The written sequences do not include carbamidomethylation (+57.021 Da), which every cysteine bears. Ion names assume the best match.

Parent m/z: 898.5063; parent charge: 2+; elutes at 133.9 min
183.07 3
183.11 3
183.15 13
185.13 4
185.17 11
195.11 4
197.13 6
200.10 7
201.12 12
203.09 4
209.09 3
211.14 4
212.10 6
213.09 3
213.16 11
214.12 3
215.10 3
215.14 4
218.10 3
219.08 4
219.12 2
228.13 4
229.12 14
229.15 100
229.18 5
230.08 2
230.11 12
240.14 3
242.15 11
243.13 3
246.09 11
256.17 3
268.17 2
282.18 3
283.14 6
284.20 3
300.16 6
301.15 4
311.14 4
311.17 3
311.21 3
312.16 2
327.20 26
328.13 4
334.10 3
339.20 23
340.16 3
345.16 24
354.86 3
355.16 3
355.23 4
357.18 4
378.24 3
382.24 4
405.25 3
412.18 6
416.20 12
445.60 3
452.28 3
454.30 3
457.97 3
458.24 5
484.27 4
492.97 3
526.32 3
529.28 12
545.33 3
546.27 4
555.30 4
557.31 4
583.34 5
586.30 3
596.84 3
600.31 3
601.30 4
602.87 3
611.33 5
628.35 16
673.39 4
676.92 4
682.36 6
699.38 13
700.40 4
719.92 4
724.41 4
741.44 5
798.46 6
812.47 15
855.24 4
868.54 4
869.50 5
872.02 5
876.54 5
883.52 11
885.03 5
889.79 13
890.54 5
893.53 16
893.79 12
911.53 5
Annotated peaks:
y2	229.15
b2	213.16
b3	327.20
b4	458.24
b5	557.31
b6	628.35
b7	741.44
b8	812.47
b9	911.53
y2-18	211.14
y3-18	339.20
b6-17	611.33
b7-17	724.41
b9-18	893.53
a2	185.17
ALA internal	256.17
AQT-18 internal	283.14
VAL internal	284.20
VEA internal	300.16
AQT internal	301.15
VNM internal	345.16
VALA internal	355.23
NMVA internal	416.20
Candidate peptides: {"IVNMVALAVVEAQTQPL": "99%"}
Elemental formula: C80H138N20O24S
Calculated mass: 1794.9914 Da
Precursor error: +3.7 ppm
Explained intensity: 45%
Bonds covered: 9 of 16
Neutral mass: 1794.998 Da

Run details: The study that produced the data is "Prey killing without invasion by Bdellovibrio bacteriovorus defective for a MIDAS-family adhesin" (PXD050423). Sample details: organism: Escherichia coli prey with Bdellovibrio bacteriovorus predator; strain: B. bacteriovorus HD100 Δbd0875 on E. coli S17-1; material: empty bdelloplasts enriched by Percoll gradient; genotype: predator deletion of bd0875 (MIDAS adhesin). Protein digestion was performed with trypsin. Precursors were fragmented using HCD; instrument: Q Exactive.